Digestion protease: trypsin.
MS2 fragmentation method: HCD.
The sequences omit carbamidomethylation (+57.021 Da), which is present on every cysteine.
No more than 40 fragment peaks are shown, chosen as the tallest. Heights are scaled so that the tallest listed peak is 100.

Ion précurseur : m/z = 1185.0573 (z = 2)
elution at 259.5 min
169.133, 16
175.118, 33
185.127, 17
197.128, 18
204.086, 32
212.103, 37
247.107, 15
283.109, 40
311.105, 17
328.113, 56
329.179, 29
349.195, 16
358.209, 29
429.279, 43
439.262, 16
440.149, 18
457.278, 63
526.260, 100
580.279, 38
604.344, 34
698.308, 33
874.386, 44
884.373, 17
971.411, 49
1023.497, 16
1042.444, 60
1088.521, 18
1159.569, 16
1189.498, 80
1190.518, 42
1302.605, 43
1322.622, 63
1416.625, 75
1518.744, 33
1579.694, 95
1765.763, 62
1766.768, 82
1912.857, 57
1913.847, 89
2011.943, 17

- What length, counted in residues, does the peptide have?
  Residue count: 21.

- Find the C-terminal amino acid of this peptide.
  Arginine, written R.

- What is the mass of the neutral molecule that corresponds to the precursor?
  Computed: 2368.100 Da. Method: (m/z − 1.00728) × 2.

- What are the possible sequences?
  KGTAVFWYNLFASGEGDYSTR - very high

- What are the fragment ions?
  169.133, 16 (n/a)
175.118, 33 (y1)
185.127, 17 (n/a)
197.128, 18 (n/a)
204.086, 32 (n/a)
212.103, 37 (n/a)
247.107, 15 (n/a)
283.109, 40 (n/a)
311.105, 17 (n/a)
328.113, 56 (n/a)
329.179, 29 (GTAV internal)
349.195, 16 (n/a)
358.209, 29 (b4)
429.279, 43 (a5)
439.262, 16 (b5-H2O)
440.149, 18 (n/a)
457.278, 63 (b5)
526.260, 100 (y4)
580.279, 38 (n/a)
604.344, 34 (b6)
698.308, 33 (y6)
874.386, 44 (y15-H2O++)
884.373, 17 (y8)
971.411, 49 (y9)
1023.497, 16 (n/a)
1042.444, 60 (y10)
1088.521, 18 (n/a)
1159.569, 16 (n/a)
1189.498, 80 (y11)
1190.518, 42 (n/a)
1302.605, 43 (y12)
1322.622, 63 (n/a)
1416.625, 75 (y13)
1518.744, 33 (n/a)
1579.694, 95 (y14)
1765.763, 62 (y15)
1766.768, 82 (y15 isotope)
1912.857, 57 (y16)
1913.847, 89 (y16 isotope)
2011.943, 17 (y17)

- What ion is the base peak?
  The annotation at m/z 526.260 is y4, which stands for the last 4 residues (YSTR), charge 1+.

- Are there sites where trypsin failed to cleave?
  1, on the C-terminal side of K1.